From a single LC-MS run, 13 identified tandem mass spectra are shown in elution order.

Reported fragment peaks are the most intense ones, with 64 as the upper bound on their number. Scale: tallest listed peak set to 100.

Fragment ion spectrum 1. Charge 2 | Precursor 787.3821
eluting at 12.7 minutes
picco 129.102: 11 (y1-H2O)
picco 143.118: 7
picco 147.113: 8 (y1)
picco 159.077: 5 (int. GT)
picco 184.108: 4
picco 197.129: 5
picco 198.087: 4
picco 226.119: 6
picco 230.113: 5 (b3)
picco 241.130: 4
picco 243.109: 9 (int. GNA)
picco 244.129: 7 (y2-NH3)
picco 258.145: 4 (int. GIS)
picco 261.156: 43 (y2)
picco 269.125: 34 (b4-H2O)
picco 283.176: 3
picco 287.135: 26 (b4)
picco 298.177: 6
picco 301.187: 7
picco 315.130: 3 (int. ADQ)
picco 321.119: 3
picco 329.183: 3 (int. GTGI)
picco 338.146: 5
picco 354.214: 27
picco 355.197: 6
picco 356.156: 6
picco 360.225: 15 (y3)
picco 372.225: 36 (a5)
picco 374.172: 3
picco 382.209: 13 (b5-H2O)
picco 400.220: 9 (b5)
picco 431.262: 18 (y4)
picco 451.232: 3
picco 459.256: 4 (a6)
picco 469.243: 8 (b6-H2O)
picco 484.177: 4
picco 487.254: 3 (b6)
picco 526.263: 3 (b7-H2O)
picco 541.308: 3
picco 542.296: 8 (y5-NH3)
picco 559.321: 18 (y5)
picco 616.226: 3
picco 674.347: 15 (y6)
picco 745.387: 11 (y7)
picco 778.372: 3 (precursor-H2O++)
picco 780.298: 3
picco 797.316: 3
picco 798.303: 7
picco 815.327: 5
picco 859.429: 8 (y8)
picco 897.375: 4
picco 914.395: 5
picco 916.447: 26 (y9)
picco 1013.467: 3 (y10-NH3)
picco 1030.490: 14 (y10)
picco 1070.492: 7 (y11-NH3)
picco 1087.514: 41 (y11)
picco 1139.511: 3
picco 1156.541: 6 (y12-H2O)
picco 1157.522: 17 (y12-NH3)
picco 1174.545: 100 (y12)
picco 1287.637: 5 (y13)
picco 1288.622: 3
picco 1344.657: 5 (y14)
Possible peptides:
- AGTGISGNGNADQAVNK (confidence 99%)
Modified residues: none; Formula: C62H104N22O26; Order taken from the database: A1-T3

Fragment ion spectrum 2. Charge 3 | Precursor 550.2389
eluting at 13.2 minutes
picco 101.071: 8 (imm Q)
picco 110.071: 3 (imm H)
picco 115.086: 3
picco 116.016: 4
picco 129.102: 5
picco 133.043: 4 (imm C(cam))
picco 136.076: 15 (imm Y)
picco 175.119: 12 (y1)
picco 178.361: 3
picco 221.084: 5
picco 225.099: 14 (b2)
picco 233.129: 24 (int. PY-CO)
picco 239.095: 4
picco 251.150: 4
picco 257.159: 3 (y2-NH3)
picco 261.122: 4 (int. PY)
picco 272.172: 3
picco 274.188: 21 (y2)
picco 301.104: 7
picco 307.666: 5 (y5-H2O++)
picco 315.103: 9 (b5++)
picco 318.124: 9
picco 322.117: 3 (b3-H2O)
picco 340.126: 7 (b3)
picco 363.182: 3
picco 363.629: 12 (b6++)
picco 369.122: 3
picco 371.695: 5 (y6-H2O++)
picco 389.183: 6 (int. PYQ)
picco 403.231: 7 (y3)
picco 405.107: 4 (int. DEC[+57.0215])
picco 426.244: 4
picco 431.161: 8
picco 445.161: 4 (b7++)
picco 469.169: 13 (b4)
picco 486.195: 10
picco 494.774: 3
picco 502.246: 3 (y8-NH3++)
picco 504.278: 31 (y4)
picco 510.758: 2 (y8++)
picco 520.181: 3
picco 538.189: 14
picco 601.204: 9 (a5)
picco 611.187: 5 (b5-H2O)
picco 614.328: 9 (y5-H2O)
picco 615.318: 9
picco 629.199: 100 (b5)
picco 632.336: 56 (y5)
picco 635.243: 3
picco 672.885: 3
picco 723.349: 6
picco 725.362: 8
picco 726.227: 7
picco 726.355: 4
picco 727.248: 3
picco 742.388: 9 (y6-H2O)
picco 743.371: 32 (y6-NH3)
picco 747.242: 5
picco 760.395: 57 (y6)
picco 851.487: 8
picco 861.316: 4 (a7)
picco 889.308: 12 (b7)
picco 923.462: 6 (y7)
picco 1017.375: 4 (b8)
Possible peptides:
- SHDEC[+57.0215]PYQQTEVR (confidence 99%)
Modified residues: carbamidomethylation on C5; Formula: C67H101N21O26S; Order taken from the database: S1-H2

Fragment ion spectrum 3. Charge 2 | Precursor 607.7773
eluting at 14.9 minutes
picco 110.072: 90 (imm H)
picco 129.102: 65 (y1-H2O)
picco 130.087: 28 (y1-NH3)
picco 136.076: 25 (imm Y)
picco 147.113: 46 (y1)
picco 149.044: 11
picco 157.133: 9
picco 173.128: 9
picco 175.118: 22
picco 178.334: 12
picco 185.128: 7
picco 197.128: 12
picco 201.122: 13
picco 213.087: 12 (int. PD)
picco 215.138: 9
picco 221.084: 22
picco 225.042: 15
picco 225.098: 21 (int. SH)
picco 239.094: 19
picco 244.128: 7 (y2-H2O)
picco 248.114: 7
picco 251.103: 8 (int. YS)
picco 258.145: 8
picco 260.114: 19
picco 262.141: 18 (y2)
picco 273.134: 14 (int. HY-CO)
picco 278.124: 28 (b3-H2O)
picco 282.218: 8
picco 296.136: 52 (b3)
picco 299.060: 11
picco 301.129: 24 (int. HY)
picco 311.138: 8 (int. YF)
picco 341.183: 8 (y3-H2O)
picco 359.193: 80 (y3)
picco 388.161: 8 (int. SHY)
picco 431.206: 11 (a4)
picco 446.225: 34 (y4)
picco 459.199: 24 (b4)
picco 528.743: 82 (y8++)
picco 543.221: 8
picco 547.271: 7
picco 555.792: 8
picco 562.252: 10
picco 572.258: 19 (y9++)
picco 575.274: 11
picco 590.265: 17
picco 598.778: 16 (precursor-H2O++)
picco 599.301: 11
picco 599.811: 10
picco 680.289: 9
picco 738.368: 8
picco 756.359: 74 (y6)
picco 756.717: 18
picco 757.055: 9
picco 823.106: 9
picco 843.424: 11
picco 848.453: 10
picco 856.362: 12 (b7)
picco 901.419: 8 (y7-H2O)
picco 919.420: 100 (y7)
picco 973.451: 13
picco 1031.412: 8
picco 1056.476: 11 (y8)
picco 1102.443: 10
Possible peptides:
- ASHYFYSPDK (confidence 99%)
Modified residues: none; Formula: C57H75N13O17; Order taken from the database: F5-Y6

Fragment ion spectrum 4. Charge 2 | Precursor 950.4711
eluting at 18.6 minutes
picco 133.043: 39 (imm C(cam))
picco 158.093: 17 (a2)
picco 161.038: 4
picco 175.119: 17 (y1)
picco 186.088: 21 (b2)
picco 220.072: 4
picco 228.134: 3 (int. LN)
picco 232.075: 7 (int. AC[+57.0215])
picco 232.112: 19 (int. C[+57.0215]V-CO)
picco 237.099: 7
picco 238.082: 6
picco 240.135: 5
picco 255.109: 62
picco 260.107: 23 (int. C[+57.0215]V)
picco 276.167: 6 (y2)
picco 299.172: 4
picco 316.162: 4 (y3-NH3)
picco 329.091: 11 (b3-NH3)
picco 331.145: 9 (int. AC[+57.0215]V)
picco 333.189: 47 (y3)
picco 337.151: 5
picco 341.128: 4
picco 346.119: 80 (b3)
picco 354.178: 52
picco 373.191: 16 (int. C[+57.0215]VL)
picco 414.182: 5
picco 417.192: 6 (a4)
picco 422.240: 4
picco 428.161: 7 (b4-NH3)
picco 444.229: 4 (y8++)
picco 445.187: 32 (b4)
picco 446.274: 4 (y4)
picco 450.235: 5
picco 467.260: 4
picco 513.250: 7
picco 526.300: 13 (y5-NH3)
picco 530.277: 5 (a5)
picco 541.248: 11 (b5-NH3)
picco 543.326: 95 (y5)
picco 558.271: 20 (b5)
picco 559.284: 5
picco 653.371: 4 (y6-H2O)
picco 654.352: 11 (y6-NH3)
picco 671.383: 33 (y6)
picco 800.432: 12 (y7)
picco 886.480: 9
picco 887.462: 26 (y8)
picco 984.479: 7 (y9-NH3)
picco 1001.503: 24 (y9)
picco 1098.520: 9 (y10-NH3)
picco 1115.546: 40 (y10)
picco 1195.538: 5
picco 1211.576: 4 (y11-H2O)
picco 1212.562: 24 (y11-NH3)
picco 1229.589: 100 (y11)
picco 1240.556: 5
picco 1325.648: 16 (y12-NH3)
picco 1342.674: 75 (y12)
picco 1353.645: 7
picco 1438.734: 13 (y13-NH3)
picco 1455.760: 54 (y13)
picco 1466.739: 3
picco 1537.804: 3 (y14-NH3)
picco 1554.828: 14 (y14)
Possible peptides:
- NAC[+57.0215]VLLNNNSEQPIGTR (confidence 99%)
Modified residues: carbamidomethylation on C3; Formula: C77H130N26O28S; Order taken from the database: N1-A2

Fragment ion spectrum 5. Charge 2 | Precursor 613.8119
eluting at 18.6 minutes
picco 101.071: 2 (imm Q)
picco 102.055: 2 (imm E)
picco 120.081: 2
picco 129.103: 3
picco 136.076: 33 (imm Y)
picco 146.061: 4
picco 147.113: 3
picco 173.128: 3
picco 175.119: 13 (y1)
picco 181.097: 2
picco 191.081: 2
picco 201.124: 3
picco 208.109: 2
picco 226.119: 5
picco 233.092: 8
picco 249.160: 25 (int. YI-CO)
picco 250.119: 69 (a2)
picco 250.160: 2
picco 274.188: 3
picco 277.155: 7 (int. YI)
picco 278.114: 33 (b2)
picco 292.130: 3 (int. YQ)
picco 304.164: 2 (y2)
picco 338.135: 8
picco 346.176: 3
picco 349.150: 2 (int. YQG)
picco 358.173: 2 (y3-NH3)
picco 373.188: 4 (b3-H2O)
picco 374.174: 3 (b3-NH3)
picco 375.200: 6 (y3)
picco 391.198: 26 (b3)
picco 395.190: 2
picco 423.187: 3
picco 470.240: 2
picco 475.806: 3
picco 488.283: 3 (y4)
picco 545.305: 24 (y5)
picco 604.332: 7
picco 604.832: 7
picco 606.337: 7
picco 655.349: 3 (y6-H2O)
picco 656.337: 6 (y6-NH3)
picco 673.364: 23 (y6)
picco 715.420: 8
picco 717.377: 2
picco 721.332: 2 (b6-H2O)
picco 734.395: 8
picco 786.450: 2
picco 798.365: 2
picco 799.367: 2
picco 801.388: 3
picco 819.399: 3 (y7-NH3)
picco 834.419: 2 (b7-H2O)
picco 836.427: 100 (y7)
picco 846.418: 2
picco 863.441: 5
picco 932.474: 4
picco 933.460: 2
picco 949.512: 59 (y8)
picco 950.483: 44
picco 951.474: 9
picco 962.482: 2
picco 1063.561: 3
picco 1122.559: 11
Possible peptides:
- NYIYQGIAER (confidence 99%)
Modified residues: none; Formula: C55H83N15O17; Order taken from the database: N1-Y2

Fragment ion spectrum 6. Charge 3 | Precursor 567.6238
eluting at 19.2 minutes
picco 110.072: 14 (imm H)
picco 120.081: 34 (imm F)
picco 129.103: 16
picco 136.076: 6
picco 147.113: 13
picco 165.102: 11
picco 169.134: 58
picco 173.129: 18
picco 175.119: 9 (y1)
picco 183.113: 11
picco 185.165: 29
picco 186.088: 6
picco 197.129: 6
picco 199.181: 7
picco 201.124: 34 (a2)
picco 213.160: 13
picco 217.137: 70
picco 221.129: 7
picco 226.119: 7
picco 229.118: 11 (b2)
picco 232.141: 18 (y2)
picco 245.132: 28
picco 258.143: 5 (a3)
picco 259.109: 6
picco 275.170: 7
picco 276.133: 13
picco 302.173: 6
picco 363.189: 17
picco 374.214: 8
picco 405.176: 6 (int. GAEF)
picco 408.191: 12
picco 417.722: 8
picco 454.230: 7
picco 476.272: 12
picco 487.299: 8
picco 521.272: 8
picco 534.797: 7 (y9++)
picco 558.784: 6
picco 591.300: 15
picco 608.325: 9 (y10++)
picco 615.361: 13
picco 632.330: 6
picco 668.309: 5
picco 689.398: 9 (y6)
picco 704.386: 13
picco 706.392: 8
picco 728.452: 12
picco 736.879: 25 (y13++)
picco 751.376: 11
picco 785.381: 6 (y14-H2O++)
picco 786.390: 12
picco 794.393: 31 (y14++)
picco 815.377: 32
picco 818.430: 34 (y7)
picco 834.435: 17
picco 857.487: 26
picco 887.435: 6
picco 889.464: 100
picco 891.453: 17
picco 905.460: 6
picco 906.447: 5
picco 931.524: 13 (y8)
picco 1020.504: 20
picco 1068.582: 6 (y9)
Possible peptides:
- LDGAEFHLETLKDGR (confidence 99%)
Modified residues: none; Formula: C74H117N21O25; Order taken from the database: G3-E5, T10-D13

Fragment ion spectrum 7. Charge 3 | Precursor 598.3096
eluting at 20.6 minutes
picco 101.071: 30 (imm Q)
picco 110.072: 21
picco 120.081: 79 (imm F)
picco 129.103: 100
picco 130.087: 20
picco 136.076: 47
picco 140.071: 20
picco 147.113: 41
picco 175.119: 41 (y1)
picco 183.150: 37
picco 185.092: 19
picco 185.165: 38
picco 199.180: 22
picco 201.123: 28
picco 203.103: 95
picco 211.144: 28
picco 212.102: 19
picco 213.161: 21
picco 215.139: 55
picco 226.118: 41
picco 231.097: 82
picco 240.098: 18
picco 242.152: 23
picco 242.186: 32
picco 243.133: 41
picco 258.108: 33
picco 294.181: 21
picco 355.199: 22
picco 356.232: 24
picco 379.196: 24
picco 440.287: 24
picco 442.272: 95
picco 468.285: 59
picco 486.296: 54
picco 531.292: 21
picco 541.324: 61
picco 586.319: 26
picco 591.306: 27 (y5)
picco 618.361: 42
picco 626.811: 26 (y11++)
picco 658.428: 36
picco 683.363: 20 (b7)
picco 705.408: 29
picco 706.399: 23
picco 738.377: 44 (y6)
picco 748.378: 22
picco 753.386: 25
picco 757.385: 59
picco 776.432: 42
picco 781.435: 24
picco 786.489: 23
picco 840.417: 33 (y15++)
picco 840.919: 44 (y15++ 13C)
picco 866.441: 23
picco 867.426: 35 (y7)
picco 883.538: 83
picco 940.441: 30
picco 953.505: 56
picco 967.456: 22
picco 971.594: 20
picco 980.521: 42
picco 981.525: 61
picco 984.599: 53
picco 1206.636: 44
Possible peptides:
- LGQELAADKEFSSLER (confidence 90%)
Modified residues: none; Formula: C77H125N21O28; Order taken from the database: G2-L5, D8-K9, S12-E15

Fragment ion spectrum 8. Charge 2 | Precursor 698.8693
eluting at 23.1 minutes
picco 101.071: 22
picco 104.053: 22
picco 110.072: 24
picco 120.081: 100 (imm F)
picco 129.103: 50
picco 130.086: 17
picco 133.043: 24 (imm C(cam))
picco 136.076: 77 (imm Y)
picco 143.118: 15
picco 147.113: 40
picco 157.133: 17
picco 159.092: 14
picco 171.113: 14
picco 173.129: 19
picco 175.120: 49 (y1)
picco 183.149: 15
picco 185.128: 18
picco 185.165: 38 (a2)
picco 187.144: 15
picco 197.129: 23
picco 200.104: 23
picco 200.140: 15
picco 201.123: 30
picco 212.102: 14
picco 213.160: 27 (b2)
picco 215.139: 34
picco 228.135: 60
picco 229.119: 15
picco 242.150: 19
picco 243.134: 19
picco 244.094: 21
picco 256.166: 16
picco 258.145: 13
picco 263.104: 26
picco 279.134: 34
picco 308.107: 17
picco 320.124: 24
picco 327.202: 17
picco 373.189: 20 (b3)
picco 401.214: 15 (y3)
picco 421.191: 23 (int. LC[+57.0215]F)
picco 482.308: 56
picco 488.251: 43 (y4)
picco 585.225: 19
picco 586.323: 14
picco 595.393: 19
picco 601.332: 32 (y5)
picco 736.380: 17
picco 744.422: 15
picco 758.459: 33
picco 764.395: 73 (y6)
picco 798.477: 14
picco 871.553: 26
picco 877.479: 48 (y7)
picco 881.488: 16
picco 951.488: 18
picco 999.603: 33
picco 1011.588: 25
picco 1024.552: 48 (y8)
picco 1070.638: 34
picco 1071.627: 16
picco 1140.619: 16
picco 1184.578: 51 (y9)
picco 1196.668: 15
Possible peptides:
- VLC[+57.0215]FLYLSPER (confidence 99%)
Modified residues: carbamidomethylation on C3; Formula: C65H101N15O17S; Order taken from the database: V1-L2, P9-E10

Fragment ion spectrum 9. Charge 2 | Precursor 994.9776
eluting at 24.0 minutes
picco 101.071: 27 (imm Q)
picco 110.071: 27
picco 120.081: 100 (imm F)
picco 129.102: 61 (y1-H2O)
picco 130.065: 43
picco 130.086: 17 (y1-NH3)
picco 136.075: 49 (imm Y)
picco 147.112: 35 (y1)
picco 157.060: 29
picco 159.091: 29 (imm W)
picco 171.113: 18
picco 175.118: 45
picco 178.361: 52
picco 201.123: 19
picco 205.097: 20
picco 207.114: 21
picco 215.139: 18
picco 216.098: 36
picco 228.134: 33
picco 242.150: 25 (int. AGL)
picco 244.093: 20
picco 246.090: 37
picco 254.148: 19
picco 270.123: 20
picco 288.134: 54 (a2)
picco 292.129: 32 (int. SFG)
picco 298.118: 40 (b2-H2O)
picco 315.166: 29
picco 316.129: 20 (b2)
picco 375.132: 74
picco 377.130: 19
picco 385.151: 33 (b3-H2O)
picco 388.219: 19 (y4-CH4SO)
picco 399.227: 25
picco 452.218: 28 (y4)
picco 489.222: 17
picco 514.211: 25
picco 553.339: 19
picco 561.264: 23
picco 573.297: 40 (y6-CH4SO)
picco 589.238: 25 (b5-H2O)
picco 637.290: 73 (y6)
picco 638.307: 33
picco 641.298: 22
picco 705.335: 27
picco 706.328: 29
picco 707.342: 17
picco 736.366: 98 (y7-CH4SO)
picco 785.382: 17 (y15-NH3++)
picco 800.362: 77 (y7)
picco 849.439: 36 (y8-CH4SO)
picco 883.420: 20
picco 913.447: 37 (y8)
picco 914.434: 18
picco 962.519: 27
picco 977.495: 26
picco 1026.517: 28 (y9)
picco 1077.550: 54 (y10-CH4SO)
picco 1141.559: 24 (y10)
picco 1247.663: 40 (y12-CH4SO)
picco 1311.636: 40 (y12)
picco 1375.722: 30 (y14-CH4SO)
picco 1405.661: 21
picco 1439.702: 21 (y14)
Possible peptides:
- EWSFGAGLDLIYGQGTM[+15.9949]K (confidence 99%)
Modified residues: oxidation on M17; Formula: C90H133N21O28S; Order taken from the database: E1-W2, S3-F4, G5-A6, G7-L8, G13-Q14, G15-M17

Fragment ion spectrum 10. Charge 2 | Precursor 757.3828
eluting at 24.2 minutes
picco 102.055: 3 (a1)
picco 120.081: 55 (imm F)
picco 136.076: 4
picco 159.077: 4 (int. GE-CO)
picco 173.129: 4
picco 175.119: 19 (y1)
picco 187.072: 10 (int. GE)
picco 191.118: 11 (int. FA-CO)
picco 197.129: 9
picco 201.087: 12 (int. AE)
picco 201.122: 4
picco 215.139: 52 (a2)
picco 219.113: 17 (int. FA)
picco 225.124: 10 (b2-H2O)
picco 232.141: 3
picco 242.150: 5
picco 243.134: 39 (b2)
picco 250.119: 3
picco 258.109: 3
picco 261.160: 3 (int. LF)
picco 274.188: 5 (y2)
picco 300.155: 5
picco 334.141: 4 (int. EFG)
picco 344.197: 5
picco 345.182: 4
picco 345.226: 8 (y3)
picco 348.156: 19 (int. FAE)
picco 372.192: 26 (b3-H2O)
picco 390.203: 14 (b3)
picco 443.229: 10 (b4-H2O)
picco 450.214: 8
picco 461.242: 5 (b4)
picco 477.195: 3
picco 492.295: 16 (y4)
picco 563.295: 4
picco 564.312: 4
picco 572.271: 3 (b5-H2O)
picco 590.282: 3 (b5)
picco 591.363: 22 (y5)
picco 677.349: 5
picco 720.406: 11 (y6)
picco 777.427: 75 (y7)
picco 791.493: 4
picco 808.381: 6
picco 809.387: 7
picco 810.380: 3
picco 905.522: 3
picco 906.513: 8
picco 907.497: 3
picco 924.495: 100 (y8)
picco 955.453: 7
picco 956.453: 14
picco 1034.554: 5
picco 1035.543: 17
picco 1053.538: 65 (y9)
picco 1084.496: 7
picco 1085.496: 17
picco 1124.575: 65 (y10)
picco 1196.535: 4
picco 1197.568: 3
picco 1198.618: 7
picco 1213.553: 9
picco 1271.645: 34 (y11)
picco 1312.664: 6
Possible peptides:
- ELFAEFGEVFAVR (confidence 90%)
Modified residues: none; Formula: C72H104N16O20; Order taken from the database: E1-L2

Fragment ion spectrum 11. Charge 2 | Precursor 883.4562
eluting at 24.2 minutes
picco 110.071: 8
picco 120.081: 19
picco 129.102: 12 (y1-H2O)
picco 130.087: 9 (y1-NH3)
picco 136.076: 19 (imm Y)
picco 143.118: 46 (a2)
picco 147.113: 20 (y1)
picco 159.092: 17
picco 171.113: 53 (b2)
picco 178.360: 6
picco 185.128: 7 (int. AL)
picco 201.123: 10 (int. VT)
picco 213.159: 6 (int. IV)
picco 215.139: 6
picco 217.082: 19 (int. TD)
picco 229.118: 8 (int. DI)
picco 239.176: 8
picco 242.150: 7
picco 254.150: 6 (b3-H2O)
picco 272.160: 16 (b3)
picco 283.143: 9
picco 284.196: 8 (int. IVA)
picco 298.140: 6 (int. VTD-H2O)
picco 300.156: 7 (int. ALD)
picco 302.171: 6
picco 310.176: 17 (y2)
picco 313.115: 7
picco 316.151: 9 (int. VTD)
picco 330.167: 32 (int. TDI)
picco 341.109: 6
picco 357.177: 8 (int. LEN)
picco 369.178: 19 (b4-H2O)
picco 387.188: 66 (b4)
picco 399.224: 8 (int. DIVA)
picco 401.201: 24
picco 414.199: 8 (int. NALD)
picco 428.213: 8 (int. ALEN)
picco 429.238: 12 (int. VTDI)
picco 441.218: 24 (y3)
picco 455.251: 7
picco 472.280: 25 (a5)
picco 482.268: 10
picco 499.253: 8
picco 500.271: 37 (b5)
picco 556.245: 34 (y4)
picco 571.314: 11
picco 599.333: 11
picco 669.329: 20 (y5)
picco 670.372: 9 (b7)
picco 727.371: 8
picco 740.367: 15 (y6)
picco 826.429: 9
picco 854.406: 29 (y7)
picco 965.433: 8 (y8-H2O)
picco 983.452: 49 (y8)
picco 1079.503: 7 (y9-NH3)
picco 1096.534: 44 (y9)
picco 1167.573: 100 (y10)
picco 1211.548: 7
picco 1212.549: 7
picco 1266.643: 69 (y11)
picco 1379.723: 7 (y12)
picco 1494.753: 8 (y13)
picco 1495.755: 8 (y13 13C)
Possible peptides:
- AVTDIVALENALDMYK (confidence 99%)
Modified residues: none; Formula: C78H128N18O26S; Order taken from the database: A1-V2

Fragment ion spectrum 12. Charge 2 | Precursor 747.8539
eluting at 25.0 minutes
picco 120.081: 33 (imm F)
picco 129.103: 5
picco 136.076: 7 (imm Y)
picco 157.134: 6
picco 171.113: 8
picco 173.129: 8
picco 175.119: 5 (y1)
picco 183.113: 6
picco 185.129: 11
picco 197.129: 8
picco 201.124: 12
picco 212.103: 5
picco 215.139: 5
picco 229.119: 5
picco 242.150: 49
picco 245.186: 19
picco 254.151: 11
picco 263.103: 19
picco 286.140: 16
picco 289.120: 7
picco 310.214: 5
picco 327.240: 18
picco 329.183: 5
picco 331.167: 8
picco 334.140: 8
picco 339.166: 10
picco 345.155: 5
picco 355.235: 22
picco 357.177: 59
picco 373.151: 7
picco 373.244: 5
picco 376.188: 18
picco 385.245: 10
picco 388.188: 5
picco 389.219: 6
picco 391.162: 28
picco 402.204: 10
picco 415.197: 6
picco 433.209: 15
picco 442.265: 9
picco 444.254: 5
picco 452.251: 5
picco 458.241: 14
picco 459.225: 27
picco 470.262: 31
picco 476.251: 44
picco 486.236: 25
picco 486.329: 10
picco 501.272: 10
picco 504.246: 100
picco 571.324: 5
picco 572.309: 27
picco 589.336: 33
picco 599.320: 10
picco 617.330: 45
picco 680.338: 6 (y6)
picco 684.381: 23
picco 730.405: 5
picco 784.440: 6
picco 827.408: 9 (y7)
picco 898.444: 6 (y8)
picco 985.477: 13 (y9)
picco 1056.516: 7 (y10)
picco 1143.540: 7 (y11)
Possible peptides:
- FGFSASAFGGVEYR (confidence 90%)
Modified residues: none; Formula: C70H95N17O20; Order taken from the database: F1-F3, G9-Y13

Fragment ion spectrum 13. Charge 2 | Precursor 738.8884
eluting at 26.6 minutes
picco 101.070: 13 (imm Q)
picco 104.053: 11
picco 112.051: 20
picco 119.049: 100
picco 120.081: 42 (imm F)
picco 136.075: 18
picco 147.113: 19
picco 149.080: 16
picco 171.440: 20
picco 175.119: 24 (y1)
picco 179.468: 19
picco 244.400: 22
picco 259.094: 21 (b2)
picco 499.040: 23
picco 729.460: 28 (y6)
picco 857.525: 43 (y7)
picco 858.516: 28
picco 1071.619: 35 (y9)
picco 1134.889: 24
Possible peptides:
- EEFDVQTQVLLR (confidence 90%)
Modified residues: none; Formula: C65H105N17O22; Order taken from the database: D4-V5, T7-L11

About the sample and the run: Taxon: Vibrio cholerae O1 biovar El Tor str. N16961. Experimental condition: strain: N16961; material: membrane fraction; fraction: gel band 10. The protease here was trypsin. Instrument used: Orbitrap Fusion Lumos.